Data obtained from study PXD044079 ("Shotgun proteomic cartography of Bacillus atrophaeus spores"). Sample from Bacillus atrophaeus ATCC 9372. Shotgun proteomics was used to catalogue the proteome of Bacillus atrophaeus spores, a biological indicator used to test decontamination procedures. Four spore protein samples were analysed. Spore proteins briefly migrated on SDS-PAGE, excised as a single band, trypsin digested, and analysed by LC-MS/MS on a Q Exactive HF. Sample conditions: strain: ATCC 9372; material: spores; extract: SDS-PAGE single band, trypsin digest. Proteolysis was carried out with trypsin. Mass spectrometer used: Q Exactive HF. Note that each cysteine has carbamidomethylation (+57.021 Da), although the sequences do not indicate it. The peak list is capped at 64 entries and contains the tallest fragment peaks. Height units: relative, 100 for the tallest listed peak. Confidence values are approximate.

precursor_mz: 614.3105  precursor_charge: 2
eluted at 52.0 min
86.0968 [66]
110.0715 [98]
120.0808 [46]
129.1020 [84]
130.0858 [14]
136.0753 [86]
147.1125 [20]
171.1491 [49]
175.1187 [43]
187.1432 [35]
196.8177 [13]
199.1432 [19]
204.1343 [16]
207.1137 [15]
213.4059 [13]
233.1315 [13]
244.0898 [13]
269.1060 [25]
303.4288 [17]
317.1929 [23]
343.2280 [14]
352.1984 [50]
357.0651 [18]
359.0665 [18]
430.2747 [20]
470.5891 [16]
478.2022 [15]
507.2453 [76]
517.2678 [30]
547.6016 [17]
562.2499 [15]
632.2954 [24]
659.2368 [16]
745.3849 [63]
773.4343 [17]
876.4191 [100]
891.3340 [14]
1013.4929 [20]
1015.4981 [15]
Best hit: TIHMIDVNER
Probability correct: 0.99
Modified residues: none; Molecular formula: C51H86N16O17S; Theoretical neutral mass: 1226.6078 Da; Share of listed intensity explained: 50%; Backbone bonds with an ion: 6 of 9; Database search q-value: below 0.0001; Protein match: Ribosomal RNA methyltransferase (BATR1942_19140, A0ABM5M3L5); Residues: 84-93; Species: Bacillus atrophaeus
Explained peaks:
86.10: imm. L/I
110.07: imm. H
175.12: y1
187.14: a2
269.11: int(HM)
352.20: b3
507.25: y8++
517.27: y4
632.30: y5
745.38: y6
876.42: y7
1013.49: y8